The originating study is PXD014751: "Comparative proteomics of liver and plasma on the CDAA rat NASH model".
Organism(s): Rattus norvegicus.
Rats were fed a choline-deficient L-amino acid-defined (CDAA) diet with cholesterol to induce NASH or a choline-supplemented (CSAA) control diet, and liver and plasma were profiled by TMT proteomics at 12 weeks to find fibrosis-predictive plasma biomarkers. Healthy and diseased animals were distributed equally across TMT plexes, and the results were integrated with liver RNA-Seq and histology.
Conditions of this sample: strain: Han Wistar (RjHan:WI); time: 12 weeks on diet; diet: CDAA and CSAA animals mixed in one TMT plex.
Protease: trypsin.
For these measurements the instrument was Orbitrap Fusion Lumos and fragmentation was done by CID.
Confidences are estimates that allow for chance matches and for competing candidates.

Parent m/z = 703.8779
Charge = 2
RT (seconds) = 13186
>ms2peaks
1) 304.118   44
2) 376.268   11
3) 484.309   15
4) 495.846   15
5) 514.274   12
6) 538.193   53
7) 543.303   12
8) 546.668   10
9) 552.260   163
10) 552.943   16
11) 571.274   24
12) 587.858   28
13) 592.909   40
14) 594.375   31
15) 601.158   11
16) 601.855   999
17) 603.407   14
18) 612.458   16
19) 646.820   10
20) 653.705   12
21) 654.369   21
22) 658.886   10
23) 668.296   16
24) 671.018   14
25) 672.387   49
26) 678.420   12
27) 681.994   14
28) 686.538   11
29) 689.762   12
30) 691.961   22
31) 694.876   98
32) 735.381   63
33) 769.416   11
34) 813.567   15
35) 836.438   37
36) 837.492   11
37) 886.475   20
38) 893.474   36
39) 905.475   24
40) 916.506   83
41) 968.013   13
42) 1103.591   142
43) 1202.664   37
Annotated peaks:
y6	672.387
b4	735.381
b5	836.438
b6	893.474
b8	1103.591
b9	1202.664
y6-H2O	654.369
precursor-H2O^2+	694.876
Interpretation: [TMT6plex]-VDYQTGPIVW
Match confidence: 99%
PTMs: a TMT 6/10/11-plex tag on the N-terminus | Elemental formula: C64[13C]4H100N13[15N]O18 | Theoretical neutral mass: 1405.7445 Da | Mass error: -2.3 ppm | Bond coverage: 5 of 9 | Taxon: Rattus norvegicus | Specificity: one end was not made by the enzyme